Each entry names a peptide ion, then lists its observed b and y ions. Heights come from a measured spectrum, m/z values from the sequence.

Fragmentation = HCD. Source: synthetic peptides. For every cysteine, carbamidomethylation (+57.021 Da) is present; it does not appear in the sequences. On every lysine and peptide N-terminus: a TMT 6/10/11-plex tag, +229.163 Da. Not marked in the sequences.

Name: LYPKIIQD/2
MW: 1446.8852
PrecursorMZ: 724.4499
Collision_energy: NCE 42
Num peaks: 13
134.04 2 y1+
262.10 4 y2+
343.25 100 b1+
480.82 37 b4++
506.32 63 b2+
537.36 33 b5++
593.90 15 b6++
603.37 3 b3+
657.93 5 b7++
845.53 6 y5+
942.58 33 y6+
960.63 4 b4+
1105.65 13 y7+

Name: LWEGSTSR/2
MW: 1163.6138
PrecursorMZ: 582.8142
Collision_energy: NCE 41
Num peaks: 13
175.12 100 y1+
262.15 11 y2+
343.25 65 b1+
363.20 7 y3+
450.23 5 y4+
507.25 54 y5+
529.33 34 b2+
636.29 17 y6+
658.38 32 b3+
715.40 31 b4+
802.43 23 b5+
822.37 37 y7+
903.48 6 b6+

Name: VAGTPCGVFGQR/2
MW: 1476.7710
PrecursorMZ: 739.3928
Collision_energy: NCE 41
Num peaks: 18
175.12 100 y1+
303.18 6 y2+
329.24 71 b1+
360.20 16 y3+
400.28 39 b2+
457.30 49 b3+
507.27 18 y4+
558.34 84 b4+
606.34 6 y5+
663.36 20 y6+
815.43 14 b6+
823.39 8 y7+
872.45 43 b7+
920.44 41 y8+
971.52 10 b8+
1021.49 4 y9+
1078.51 18 y10+
1149.55 39 y11+

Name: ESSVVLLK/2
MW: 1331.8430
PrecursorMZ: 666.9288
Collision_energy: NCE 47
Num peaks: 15
359.21 63 b1+
376.28 68 y1+
444.31 1 y6++
446.24 38 b2+
489.36 34 y2+
533.28 100 b3+
602.44 21 y3+
632.35 83 b4+
701.51 10 y4+
731.41 52 b5+
800.58 1 y5+
844.50 17 b6+
887.61 2 y6+
957.58 2 b7+
974.64 2 y7+

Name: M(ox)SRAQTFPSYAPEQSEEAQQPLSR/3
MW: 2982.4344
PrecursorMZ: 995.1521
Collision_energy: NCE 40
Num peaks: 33
175.12 37 y1+
262.15 17 y2+
375.24 4 y3+
377.21 3 b1+
410.22 3 b5++
460.74 6 b6++
472.29 100 y4+
534.28 12 b7++
582.81 8 b8++
600.35 28 y5+
626.32 27 b9++
707.85 17 b10++
728.40 28 y6+
743.37 14 b11++
799.44 88 y7+
819.43 4 b5+
920.48 6 b6+
928.48 56 y8+
1057.53 39 y9+
1067.55 9 b7+
1128.53 4 b18++
1144.56 85 y10+
1164.60 4 b8+
1192.55 4 b19++
1251.64 8 b9+
1256.58 15 b20++
1260.61 8 y22++
1272.62 40 y11+
1304.13 4 y23++
1401.66 25 y12+
1485.74 5 b11+
1498.71 86 y13+
1569.75 12 y14+

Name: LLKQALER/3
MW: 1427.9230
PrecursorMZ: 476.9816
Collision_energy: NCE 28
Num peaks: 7
175.12 64 y1+
407.30 18 b3++
471.33 27 b4++
506.85 45 b5++
543.85 18 y7++
563.39 36 b6++
627.91 100 b7++